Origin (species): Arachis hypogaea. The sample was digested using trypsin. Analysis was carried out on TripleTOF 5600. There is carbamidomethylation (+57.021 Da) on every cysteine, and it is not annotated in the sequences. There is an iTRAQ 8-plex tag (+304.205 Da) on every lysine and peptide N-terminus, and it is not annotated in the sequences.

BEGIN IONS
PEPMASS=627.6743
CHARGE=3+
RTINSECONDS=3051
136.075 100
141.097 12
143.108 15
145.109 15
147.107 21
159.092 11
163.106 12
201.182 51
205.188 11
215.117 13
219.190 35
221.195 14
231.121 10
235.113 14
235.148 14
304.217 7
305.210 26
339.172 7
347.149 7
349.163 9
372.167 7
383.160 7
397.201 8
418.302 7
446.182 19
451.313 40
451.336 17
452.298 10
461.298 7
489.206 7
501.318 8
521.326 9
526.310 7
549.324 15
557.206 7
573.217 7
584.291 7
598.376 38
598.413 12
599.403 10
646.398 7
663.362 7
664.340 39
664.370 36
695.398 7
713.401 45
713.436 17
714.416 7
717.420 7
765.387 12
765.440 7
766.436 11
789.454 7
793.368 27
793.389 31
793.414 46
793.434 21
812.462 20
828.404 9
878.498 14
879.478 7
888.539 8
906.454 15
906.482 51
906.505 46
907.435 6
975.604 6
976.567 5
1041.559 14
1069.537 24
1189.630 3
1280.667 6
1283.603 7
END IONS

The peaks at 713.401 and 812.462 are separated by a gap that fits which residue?
The separation is 99.061, consistent with valine (V) at residue mass 99.068.

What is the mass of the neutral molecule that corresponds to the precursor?
1880.001 Da, obtained as 3 × (m/z − 1.00728).

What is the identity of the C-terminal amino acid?
Lysine, i.e. K.

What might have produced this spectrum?
PFDELYVDFK - 0.99

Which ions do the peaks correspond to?
451.313 = y1, 598.376 = y2, 713.401 = y3, 812.462 = y4, 549.324 = b2, 664.370 = b3, 793.414 = b4, 906.482 = b5, 1069.537 = b6, 695.398 = y3-18, 521.326 = a2, 136.075 = Imm-Y, 305.210 = tag ion

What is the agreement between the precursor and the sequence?
The m/z calculates to 627.6800, so the error is -9.1 ppm.

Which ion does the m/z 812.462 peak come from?
The peak at m/z 812.462 belongs to y4, i.e. the last 4 residues (VDFK), charge 1+.

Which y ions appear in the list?
y1, y2, y3 and y4.

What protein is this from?
Protein disulfide-isomerase (Ahy_A07g033739, A0A445C9Y8), residues 222 to 231.